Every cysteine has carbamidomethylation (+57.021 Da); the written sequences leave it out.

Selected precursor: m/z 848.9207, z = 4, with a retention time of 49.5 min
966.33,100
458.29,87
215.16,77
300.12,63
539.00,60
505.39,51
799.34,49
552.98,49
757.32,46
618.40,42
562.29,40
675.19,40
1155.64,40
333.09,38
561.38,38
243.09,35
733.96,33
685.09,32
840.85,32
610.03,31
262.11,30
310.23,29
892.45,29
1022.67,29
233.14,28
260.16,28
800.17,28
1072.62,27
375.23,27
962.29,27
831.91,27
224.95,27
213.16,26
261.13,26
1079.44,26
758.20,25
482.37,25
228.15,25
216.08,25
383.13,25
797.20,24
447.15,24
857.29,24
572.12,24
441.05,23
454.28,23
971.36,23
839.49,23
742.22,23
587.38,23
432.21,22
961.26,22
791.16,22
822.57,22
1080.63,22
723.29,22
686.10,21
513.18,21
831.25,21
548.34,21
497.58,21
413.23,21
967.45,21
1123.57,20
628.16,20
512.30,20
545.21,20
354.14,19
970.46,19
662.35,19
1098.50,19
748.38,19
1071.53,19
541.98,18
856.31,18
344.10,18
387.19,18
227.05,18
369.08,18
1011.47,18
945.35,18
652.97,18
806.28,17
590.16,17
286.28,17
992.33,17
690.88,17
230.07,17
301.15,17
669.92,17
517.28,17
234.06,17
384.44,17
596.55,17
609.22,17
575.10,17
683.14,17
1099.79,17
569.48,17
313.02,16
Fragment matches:
260.16 y2
458.29 y4
587.38 y5
1098.50 y10
1155.64 y11
799.34 y15(2+)
892.45 y17(2+)
966.33 y18(2+)
1079.44 y20(2+)
243.09 b2
505.39 b9(2+)
618.40 b11(2+)
675.19 b12(2+)
840.85 b15(2+)
354.14 b3-H2O
215.16 a2
Call: EIEADKHDAIILNFAN(deam)PDMVGHSGMVEPTIK, 80%; EIEADKHDAIILN(deam)FANPDMVGHSGMVEPTIK, 5%
The doubt is over which residue is modified.
Protein's organism: Bacillus subtilis

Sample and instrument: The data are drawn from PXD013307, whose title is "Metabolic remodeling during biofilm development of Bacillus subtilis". Derived from Bacillus subtilis subsp. subtilis NCIB 3610 = ATCC 6051 = DSM 10. Conditions of this sample: strain: NCIB 3610; material: pellicle biofilm cells; time: 32 h. enzyme=trypsin. Spectra were acquired by HCD fragmentation. Expect fragment mass errors of up to 0.5 m/z.